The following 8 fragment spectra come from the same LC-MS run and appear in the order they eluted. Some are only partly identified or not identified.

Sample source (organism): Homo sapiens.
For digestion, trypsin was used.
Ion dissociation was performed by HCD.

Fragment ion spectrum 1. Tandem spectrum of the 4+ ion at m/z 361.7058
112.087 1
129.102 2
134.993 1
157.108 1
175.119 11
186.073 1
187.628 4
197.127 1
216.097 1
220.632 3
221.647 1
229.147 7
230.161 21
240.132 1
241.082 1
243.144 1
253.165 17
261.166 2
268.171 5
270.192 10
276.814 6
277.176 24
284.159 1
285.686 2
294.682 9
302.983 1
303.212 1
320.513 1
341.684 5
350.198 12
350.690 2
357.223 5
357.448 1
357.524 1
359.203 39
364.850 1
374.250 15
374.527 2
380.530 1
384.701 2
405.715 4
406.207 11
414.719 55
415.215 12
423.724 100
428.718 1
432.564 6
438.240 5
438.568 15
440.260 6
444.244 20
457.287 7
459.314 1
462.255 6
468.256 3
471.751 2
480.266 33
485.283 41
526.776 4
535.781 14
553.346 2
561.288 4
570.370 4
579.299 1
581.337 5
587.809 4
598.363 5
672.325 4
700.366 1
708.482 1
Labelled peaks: 175.119 = y1 +R, 459.314 = y3 +KR, 230.161 = y3²⁺, 294.682 = y4²⁺ +E, 359.203 = y5²⁺ +E, 423.724 = y6²⁺ +E, 480.266 = y7²⁺ +L, 320.513 = y7³⁺, 587.809 = y9²⁺ +SQ, 444.244 = y10³⁺ +R, 270.192 = b2 +LR, 357.223 = b3 +S, 485.283 = b4 +Q, 243.144 = b4²⁺, 598.363 = b5 +L, 157.108 = y1-H2O, 221.647 = y3-NH3²⁺, 700.366 = y5-NH3, 350.198 = y5-H2O²⁺, 350.690 = y5-NH3²⁺, 414.719 = y6-H2O²⁺, 415.215 = y6-NH3²⁺, 471.751 = y7-NH3²⁺, 535.781 = y8-NH3²⁺, 579.299 = y9-NH3²⁺, 253.165 = b2-NH3, 468.256 = b4-NH3, 581.337 = b5-NH3, 457.287 = a4, 570.370 = a5, 357.448 = precursor-NH3⁴⁺, 216.097 = internal SQ, 112.087 = R-NH3 immonium
Matches:
1) LRSQLEEEKRR 0.99
Modified residues: none
Molecular formula: C59H106N22O20
Share of listed intensity explained: 74%
Cleavages seen: 9 of 10
Source protein: Kinesin-like protein KIF6 (KIF6, Q6ZMV9)
Location: 639-649
Precursor neutral mass: 1442.794 Da

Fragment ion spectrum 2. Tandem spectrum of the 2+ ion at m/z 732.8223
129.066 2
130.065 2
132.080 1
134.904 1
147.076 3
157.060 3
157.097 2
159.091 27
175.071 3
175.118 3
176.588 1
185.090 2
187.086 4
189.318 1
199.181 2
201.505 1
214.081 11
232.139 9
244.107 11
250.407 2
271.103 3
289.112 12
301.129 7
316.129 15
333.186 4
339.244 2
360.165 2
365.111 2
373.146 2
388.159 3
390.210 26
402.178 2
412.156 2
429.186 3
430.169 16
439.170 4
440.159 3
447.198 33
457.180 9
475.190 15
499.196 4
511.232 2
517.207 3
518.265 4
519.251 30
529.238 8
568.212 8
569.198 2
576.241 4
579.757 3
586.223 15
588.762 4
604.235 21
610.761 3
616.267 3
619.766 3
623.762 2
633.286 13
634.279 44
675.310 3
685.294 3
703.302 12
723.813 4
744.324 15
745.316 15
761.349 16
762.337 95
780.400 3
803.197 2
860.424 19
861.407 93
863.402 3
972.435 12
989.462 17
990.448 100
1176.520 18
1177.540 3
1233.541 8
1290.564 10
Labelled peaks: 175.118 = y1 +R, 232.139 = y2 +G, 333.186 = y3 +T, 390.210 = y4 +G, 519.251 = y5 +Q(+0.98), 634.279 = y6 +D, 762.337 = y7 +Q, 861.407 = y8 +V, 990.448 = y9 +E, 1176.520 = y10 +W, 588.762 = y10²⁺, 1233.541 = y11 +G, 1290.564 = y12 +G, 175.071 = b2 +SS, 289.112 = b4 +GG, 475.190 = b5 +W, 604.235 = b6 +E, 703.302 = b7 +V, 616.267 = y6-H2O, 744.324 = y7-H2O, 745.316 = y7-NH3, 972.435 = y9-H2O, 579.757 = y10-H2O²⁺, 157.060 = b2-H2O, 214.081 = b3-H2O, 271.103 = b4-H2O, 457.180 = b5-H2O, 586.223 = b6-H2O, 685.294 = b7-H2O, 147.076 = a2, 447.198 = a5, 576.241 = a6, 675.310 = a7, 723.813 = precursor-H2O²⁺, 244.107 = internal GW, 301.129 = internal GGW, 316.129 = internal WE, 373.146 = internal GWE, 388.159 = internal SGGW, 430.169 = internal GGWE, 159.091 = W immonium
Matches:
1) SSGGWEVQDQ(+0.98)GTGR 0.70
2) SSGGWEVQ(+0.98)DQGTGR 0.25
Source protein: Kinesin-like protein KIF6 (KIF6, Q6ZMV9)
Location: 727-740
Precursor neutral mass: 1463.630 Da

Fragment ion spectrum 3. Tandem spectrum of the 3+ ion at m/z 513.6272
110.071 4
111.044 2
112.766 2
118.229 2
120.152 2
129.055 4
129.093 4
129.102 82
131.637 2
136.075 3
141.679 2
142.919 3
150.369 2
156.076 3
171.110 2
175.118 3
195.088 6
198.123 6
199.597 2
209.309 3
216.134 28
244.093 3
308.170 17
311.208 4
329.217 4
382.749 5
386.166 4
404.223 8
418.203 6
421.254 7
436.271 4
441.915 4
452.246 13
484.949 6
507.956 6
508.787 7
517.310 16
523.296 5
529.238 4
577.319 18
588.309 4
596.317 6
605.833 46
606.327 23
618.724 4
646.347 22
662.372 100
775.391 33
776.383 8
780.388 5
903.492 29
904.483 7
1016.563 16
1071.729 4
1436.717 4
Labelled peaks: 175.118 = y1 +R, 404.223 = y3 +TQ, 517.310 = y4 +I, 646.347 = y5 +E, 775.391 = y6 +E, 903.492 = y7 +K, 452.246 = y7²⁺, 1016.563 = y8 +L, 508.787 = y8²⁺, 577.319 = y9²⁺ +H, 605.833 = y10²⁺ +G, 662.372 = y11²⁺ +I, 441.915 = y11³⁺, 216.134 = b2 +SK, 329.217 = b3 +I, 523.296 = b5 +GH, 382.749 = b7²⁺ +LK, 198.123 = b2-H2O, 311.208 = b3-H2O, 507.956 = precursor-NH3³⁺, 195.088 = internal GH, 308.170 = internal IGH, 421.254 = internal IGHL, 110.071 = H immonium
Matches:
1) SKIGHLKEEITQR 0.99
Modified residues: none
Molecular formula: C66H115N21O21
Share of listed intensity explained: 66%
Cleavages seen: 10 of 12
Source protein: Kinesin-like protein KIF6 (KIF6, Q6ZMV9)
Location: 601-613
Precursor neutral mass: 1537.860 Da

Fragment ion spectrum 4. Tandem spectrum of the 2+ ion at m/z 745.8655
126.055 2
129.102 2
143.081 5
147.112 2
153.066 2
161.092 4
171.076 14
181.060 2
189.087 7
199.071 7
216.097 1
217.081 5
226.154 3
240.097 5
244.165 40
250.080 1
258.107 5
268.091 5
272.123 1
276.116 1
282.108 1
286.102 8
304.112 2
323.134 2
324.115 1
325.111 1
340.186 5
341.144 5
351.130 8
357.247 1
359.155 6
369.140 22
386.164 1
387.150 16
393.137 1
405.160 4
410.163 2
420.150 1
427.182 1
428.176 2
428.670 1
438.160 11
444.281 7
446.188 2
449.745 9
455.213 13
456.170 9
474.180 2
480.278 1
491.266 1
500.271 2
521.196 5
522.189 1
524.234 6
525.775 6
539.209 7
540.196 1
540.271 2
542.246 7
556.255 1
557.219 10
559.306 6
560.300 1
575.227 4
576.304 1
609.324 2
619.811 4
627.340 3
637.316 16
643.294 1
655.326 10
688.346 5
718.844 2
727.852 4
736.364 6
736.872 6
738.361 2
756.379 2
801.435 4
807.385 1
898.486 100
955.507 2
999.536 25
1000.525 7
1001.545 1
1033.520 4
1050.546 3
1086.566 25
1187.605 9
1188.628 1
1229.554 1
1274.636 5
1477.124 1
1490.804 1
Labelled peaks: 147.112 = y1 +K, 244.165 = y2 +P, 357.247 = y3 +I, 444.281 = y4 +S, 559.306 = y5 +D, 688.346 = y6 +E, 801.435 = y7 +L, 898.486 = y8 +P, 449.745 = y8²⁺, 999.536 = y9 +T, 500.271 = y9²⁺, 1086.566 = y10 +S, 1187.605 = y11 +T, 1274.636 = y12 +S, 217.081 = b2 +Q(+0.98)S, 304.112 = b3 +S, 405.160 = b4 +T, 129.102 = y1-H2O, 226.154 = y2-H2O, 491.266 = y9-H2O²⁺, 199.071 = b2-H2O, 286.102 = b3-H2O, 387.150 = b4-H2O, 474.180 = b5-H2O, 575.227 = b6-H2O, 1229.554 = b12-H2O, 189.087 = a2, 276.116 = a3, 340.186 = internal PLE, 455.213 = internal PLED, 542.246 = internal PLEDS, 655.326 = internal PLEDSI
Matches:
1) Q(+0.98)SSTSTPLEDSIPK 0.99
Modified residues: deamidation on Q1
Molecular formula: C62H103N15O27
Share of listed intensity explained: 59%
Cleavages seen: 12 of 13
Source protein: Kinesin-like protein KIF6 (KIF6, Q6ZMV9)
Location: 764-777
Precursor neutral mass: 1489.716 Da

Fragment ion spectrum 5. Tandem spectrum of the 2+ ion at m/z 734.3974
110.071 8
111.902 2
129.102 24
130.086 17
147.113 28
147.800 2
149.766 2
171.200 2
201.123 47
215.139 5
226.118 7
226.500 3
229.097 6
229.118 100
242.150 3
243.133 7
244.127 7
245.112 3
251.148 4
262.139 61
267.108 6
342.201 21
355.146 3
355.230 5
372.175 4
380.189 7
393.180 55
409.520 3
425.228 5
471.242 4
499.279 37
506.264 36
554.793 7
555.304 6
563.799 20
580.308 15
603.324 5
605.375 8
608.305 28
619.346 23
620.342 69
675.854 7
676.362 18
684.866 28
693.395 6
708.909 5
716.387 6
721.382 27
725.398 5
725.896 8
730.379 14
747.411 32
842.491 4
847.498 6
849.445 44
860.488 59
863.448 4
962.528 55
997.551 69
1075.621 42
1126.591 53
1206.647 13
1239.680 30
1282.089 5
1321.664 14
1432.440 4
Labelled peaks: 147.113 = y1 +K, 262.139 = y2 +D, 393.180 = y3 +M, 506.264 = y4 +L, 619.346 = y5 +L, 747.411 = y6 +Q, 860.488 = y7 +L, 997.551 = y8 +H, 499.279 = y8²⁺, 1126.591 = y9 +E, 563.799 = y9²⁺, 1239.680 = y10 +I, 620.342 = y10²⁺, 684.866 = y11²⁺ +E, 229.118 = b2 +VE, 342.201 = b3 +I, 471.242 = b4 +E, 608.305 = b5 +H, 721.382 = b6 +L, 849.445 = b7 +Q, 425.228 = b7²⁺, 962.528 = b8 +L, 1075.621 = b9 +L, 1206.647 = b10 +M, 1321.664 = b11 +D, 129.102 = y1-H2O, 130.086 = y1-NH3, 244.127 = y2-H2O, 245.112 = y2-NH3, 730.379 = y6-NH3, 842.491 = y7-H2O, 554.793 = y9-H2O²⁺, 675.854 = y11-H2O²⁺, 201.123 = a2, 580.308 = a5, 693.395 = a6, 725.398 = precursor-H2O²⁺, 215.139 = internal EI-CO, 242.150 = internal LQ, 243.133 = internal EI, 251.148 = internal HL, 267.108 = internal EH, 372.175 = internal EIE, 380.189 = internal IEH, 110.071 = H immonium, 725.896 = precursor-H2O²⁺ isotope
Matches:
1) VEIEHLQLLMDK 0.99
Modified residues: none
Molecular formula: C65H110N16O20S
Share of listed intensity explained: 92%
Cleavages seen: 11 of 11
Source protein: Kinesin-like protein KIF6 (KIF6, Q6ZMV9)
Location: 662-673
Precursor neutral mass: 1466.780 Da

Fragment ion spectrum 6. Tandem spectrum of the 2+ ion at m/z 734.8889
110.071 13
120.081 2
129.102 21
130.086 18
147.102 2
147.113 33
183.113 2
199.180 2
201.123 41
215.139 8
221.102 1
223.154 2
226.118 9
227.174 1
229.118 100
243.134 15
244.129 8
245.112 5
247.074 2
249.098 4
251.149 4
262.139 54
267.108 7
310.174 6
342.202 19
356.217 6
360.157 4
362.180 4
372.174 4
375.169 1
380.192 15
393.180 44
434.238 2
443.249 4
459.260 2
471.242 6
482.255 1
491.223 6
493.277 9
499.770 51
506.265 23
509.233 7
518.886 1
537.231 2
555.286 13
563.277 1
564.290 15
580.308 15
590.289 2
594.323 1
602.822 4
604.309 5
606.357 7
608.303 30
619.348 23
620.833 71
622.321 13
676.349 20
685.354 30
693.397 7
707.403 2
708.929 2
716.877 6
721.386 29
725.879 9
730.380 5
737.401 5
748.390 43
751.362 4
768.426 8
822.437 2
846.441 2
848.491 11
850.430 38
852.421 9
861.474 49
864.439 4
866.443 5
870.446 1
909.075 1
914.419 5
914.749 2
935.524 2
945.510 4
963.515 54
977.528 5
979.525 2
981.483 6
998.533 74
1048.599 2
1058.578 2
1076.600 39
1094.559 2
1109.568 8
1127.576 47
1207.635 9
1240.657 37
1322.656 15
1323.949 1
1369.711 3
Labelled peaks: 147.113 = y1 +K, 262.139 = y2 +D, 393.180 = y3 +M, 506.265 = y4 +L, 619.348 = y5 +L, 748.390 = y6 +Q(+0.98), 861.474 = y7 +L, 998.533 = y8 +H, 499.770 = y8²⁺, 1127.576 = y9 +E, 564.290 = y9²⁺, 1240.657 = y10 +I, 620.833 = y10²⁺, 1369.711 = y11 +E, 685.354 = y11²⁺, 229.118 = b2 +VE, 342.202 = b3 +I, 471.242 = b4 +E, 608.303 = b5 +H, 721.386 = b6 +L, 850.430 = b7 +Q(+0.98), 963.515 = b8 +L, 482.255 = b8²⁺, 1076.600 = b9 +L, 1207.635 = b10 +M, 1322.656 = b11 +D, 129.102 = y1-H2O, 130.086 = y1-NH3, 244.129 = y2-H2O, 245.112 = y2-NH3, 375.169 = y3-H2O, 730.380 = y6-H2O, 1109.568 = y9-H2O, 555.286 = y9-H2O²⁺, 676.349 = y11-H2O²⁺, 590.289 = b5-H2O, 945.510 = b8-H2O, 1058.578 = b9-H2O, 201.123 = a2, 443.249 = a4, 580.308 = a5, 693.397 = a6, 822.437 = a7, 935.524 = a8, 1048.599 = a9, 725.879 = precursor-H2O²⁺, 199.180 = internal LL-CO, 215.139 = internal EI-CO, 223.154 = internal HL-CO, 227.174 = internal LL, 243.134 = internal EI, 247.074 = internal MD, 249.098 = internal EH-H2O, 251.149 = internal HL, 267.108 = internal EH, 356.217 = internal LQ(+0.98)L, 360.157 = internal LMD, 362.180 = internal IEH-H2O, 372.174 = internal EIE, 380.192 = internal IEH, 493.277 = internal IEHL, 509.233 = internal EIEH, 110.071 = H immonium
Matches:
1) VEIEHLQ(+0.98)LLMDK 0.99
Modified residues: deamidation on Q7
Molecular formula: C65H109N15O21S
Share of listed intensity explained: 89%
Cleavages seen: 11 of 11
Source protein: Kinesin-like protein KIF6 (KIF6, Q6ZMV9)
Location: 662-673
Precursor neutral mass: 1467.763 Da

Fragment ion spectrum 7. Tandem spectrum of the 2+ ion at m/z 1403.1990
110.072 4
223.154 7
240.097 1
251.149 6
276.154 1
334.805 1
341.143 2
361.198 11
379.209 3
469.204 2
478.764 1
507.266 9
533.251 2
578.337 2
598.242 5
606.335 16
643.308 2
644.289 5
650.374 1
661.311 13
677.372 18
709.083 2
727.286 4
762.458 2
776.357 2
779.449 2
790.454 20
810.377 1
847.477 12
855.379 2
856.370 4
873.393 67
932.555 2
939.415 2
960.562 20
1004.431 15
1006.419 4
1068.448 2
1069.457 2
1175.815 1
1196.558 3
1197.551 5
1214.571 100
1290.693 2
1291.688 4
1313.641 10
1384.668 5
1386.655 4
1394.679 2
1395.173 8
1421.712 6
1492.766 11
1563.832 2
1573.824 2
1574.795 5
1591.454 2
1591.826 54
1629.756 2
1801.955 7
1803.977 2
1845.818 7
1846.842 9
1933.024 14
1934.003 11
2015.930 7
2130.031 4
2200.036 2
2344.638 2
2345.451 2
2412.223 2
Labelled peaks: 276.154 = y2 +EK, 533.251 = y4 +QE, 661.311 = y5 +Q, 873.393 = y7 +PD, 1004.431 = y8 +M, 1214.571 = y10 +PL, 1313.641 = y11 +V, 1384.668 = y12 +A, 1629.756 = y14 +NM, 1845.818 = y16 +SE, 2015.930 = y18 +GI, 2200.036 = y20 +AL, 251.149 = b2 +HI, 379.209 = b3 +Q, 507.266 = b4 +Q, 606.335 = b5 +V, 677.372 = b6 +A, 790.454 = b7 +L, 847.477 = b8 +G, 960.562 = b9 +I, 1290.693 = b12 +SEN, 1421.712 = b13 +M, 1492.766 = b14 +A, 1591.826 = b15 +V, 1801.955 = b17 +PL, 1933.024 = b18 +M, 643.308 = y5-H2O, 644.289 = y5-NH3, 855.379 = y7-H2O, 856.370 = y7-NH3, 1196.558 = y10-H2O, 1197.551 = y10-NH3, 361.198 = b3-H2O, 1573.824 = b15-H2O, 1574.795 = b15-NH3, 223.154 = a2, 578.337 = a5, 762.458 = a7, 1563.832 = a15, 1394.679 = precursor-NH3²⁺, 341.143 = internal PDQ, 469.204 = internal PDQQ, 598.242 = internal PDQQE, 727.286 = internal PDQQEE, 110.072 = H immonium
Matches:
1) HIQQVALGISENMAVPLMPDQQEEK 0.99
Modified residues: none
Molecular formula: C120H197N33O40S2
Share of listed intensity explained: 87%
Cleavages seen: 18 of 24
Source protein: Kinesin-like protein KIF6 (KIF6, Q6ZMV9)
Location: 614-638
Precursor neutral mass: 2804.383 Da

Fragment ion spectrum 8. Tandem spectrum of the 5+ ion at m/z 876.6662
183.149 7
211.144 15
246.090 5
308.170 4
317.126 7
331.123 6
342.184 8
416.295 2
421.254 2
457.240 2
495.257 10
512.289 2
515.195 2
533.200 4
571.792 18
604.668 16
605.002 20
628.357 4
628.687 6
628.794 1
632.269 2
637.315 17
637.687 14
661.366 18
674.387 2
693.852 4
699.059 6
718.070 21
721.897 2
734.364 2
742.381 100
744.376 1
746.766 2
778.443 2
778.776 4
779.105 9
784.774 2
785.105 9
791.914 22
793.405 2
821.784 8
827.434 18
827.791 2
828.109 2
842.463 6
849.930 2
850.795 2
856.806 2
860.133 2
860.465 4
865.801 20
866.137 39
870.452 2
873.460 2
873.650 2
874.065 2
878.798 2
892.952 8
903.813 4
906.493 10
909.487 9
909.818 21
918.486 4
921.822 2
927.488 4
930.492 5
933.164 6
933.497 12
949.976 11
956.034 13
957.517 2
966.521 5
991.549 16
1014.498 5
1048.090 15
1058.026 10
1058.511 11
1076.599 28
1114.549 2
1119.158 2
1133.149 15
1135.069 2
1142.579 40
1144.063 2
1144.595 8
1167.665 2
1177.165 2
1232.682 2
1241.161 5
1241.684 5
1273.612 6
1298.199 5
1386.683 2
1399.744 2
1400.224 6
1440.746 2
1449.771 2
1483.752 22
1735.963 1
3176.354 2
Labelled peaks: 416.295 = y3 +KLR, 674.387 = y5 +EE, 930.492 = y7 +QQ, 1142.579 = y9 +PD, 571.792 = y9²⁺, 1273.612 = y10 +M, 637.315 = y10²⁺, 1386.683 = y11 +L, 693.852 = y11²⁺, 1483.752 = y12 +P, 742.381 = y12²⁺, 495.257 = y12³⁺, 791.914 = y13²⁺ +V, 827.434 = y14²⁺ +A, 892.952 = y15²⁺ +M, 949.976 = y16²⁺ +N, 1014.498 = y17²⁺ +E, 1058.026 = y18²⁺ +S, 1114.549 = y19²⁺ +I, 308.170 = b3 +IGH, 421.254 = b4 +L, 721.897 = b12²⁺, 778.443 = b13²⁺ +I, 842.463 = b14²⁺ +Q, 906.493 = b15²⁺ +Q, 604.668 = b15³⁺, 956.034 = b16²⁺ +V, 637.687 = b16³⁺, 991.549 = b17²⁺ +A, 661.366 = b17³⁺, 1048.090 = b18²⁺ +L, 699.059 = b18³⁺, 1076.599 = b19²⁺ +G, 718.070 = b19³⁺, 1133.149 = b20²⁺ +I, 784.774 = b21³⁺ +S, 1241.161 = b22²⁺ +E, 827.791 = b22³⁺, 1298.199 = b23²⁺ +N, 865.801 = b23³⁺, 909.487 = b24³⁺ +M, 933.164 = b25³⁺ +A, 457.240 = y7-NH3²⁺, 628.794 = y10-NH3²⁺, 1167.665 = b21-H2O²⁺, 1232.682 = b22-NH3²⁺, 183.149 = internal PL-CO, 211.144 = internal PL, 246.090 = internal NM, 317.126 = internal NMA, 331.123 = internal SEN, 342.184 = internal PLM, 605.002 = b15³⁺ isotope, 866.137 = b23³⁺ isotope, 909.818 = b24³⁺ isotope, 933.497 = b25³⁺ isotope
Matches:
1) IGHLKEEITQRHIQQVALGISENMAVPLMPDQQEEKLR 0.99
Modified residues: none
Molecular formula: C189H316N56O59S2
Share of listed intensity explained: 83%
Cleavages seen: 23 of 37
Source protein: Kinesin-like protein KIF6 (KIF6, Q6ZMV9)
Location: 603-640
Precursor neutral mass: 4378.295 Da